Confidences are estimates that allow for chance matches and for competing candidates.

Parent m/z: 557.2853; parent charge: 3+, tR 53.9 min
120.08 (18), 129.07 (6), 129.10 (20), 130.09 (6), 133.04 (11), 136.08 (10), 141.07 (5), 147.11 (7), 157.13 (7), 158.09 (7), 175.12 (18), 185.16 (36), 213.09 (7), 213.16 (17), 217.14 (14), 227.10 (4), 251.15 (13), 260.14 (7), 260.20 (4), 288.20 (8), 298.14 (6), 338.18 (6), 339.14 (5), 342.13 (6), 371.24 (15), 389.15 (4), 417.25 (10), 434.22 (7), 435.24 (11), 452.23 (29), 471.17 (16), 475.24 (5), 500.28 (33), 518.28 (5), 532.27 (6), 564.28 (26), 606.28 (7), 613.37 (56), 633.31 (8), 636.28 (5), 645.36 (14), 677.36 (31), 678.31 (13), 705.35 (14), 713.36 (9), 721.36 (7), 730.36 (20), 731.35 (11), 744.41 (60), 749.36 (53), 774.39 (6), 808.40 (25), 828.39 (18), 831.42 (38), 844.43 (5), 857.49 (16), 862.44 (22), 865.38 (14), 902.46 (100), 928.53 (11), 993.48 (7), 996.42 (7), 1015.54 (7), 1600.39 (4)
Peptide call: IHSNPEAIMLELM(ox)R, confident, 99%
Mods: oxidation on M13 | Molecular formula: C71H120N20O22S2 | Monoisotopic mass: 1668.8327 Da | Mass error: +0.8 ppm | Intensity explained: 48% | Bond coverage: 9 of 13 | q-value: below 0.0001 | Organism: Schistosoma mansoni
What each peak is: y6-64 744.41, y5-64 613.37, b7 749.36, y4-64 500.28, y5 677.36, b4 452.23, y4 564.28, y6 808.40, b8 862.44, y1 175.12, y7-64 857.49, y3-64 371.24, b2 251.15, b7-18 731.35, y3 435.24, y8-64 928.53, b4-18 434.22, a7 721.36, y1-17 158.09, b9 993.48, b3 338.18, int PEA 298.14, b8-18 844.43, int HSN 339.14
Probable second peptide in the scan: SIHHMVC(cam)MC(cam)LDIPDEEIK, 4+, precursor 557.51. Ions: y1 147.11, y2 260.20, b4 475.24, y4 518.28, b5 606.28, y5 633.31, b6 705.35, y6 730.36, b7 865.38, b8 996.42

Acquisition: The sample analysed here came from Schistosoma mansoni. Conditions of this sample: material: esophageal fragment; time: adult, 45 days after mouse infection. The digestion used trypsin.